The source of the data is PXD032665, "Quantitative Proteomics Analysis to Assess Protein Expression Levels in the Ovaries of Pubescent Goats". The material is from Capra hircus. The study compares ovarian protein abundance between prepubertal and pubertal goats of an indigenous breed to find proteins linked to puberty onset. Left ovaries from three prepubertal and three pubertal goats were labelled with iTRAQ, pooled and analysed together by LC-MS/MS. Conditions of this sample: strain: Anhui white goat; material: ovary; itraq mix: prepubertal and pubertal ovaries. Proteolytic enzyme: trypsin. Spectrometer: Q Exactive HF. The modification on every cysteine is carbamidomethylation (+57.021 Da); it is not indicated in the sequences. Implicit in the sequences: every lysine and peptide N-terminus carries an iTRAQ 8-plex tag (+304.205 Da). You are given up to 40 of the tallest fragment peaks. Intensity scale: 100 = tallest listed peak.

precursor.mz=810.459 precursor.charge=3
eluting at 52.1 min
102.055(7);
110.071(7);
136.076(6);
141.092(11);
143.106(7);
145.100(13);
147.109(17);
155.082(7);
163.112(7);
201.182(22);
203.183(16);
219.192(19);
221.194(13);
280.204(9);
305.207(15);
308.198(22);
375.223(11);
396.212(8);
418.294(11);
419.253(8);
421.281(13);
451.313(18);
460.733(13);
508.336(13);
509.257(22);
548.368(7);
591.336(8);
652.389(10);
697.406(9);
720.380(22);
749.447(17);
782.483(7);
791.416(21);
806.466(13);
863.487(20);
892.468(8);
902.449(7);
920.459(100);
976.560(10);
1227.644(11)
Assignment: NTAEAEPPLLLLGGPGSGK
Chance of being right: 99%
Modified residues: only the fixed ones | Molecular formula: C94[13C]14H181N27[15N]2O33 | Share of listed intensity explained: 54% | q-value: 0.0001 | Measured neutral mass: 2428.355 Da | Residues the ladder does not order: T2-A3, P7-L9, G16-S17
Fragment ions: 102.055 = E immonium, 155.082 = internal GP, 375.223 = y5++, 419.253 = b1+, 421.281 = internal PPLL, 451.313 = y1+, 508.336 = y2+, 591.336 = b3+, 652.389 = y4+, 720.380 = b4+, 749.447 = y5+, 791.416 = b5+, 806.466 = y6+, 863.487 = y7+, 902.449 = b6-H2O+, 920.459 = b6+, 976.560 = y8+, 1227.644 = b9+